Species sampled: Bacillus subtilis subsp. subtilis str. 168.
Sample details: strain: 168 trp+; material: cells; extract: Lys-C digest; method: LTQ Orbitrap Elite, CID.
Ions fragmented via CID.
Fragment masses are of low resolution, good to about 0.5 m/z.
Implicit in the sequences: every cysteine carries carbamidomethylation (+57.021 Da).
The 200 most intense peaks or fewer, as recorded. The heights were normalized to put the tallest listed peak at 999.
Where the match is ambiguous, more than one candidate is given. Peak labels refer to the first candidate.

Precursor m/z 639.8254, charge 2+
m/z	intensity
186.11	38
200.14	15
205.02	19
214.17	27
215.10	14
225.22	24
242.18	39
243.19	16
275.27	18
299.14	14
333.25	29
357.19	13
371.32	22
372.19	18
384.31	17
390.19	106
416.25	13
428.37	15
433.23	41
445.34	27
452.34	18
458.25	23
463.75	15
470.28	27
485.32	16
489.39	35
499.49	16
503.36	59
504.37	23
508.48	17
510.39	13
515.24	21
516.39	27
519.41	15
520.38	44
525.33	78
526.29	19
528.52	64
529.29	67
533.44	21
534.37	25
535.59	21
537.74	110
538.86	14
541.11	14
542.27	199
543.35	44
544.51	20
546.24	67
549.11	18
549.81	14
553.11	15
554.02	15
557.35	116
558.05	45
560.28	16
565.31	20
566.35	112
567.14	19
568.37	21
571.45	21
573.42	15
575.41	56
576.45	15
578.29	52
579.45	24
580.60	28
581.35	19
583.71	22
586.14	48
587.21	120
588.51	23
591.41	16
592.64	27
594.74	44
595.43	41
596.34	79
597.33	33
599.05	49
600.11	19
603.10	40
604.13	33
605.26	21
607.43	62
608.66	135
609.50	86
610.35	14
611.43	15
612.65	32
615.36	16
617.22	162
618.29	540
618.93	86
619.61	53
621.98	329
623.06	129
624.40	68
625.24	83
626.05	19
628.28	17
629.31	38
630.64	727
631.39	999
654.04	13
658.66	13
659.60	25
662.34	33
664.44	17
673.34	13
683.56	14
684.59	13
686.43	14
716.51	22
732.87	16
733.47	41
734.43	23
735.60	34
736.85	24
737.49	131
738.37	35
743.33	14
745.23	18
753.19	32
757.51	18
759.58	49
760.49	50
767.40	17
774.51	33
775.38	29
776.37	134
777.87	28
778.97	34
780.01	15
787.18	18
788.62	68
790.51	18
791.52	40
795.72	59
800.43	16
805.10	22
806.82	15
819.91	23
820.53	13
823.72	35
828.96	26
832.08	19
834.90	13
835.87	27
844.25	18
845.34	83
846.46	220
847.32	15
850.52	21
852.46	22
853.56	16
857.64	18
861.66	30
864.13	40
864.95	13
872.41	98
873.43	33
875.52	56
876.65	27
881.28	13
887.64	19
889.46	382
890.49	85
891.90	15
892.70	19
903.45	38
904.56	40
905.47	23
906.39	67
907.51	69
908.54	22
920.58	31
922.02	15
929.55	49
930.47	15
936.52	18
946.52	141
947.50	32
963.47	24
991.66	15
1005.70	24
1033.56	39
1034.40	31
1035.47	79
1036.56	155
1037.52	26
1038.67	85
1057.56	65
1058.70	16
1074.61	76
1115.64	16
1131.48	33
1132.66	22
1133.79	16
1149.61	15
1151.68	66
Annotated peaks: y3 = 333.25, y4 = 390.19, y5 = 503.36, y7 = 737.49, y8 = 852.46, b4 = 542.27, b5 = 629.31, b6 = 776.37, b7 = 889.46, b8 = 946.52, b9 = 1074.61, b9++ = 537.74, b10++ = 566.35, y9-NH3 = 963.47, b4-NH3 = 525.33, b7-NH3 = 872.41, b9-NH3 = 1057.56, prec-H2O++ = 630.64, y5 isotope = 504.37, b4-NH3 isotope = 526.29, b4 isotope = 543.35, y7 isotope = 738.37, b7-NH3 isotope = 873.43, b7 isotope = 890.49, b8 isotope = 947.50, b9-NH3 isotope = 1058.70
Sequences that fit:
  (+43.01)-RVQDSFIGKGE | 60%
Observed mass: 1277.636 Da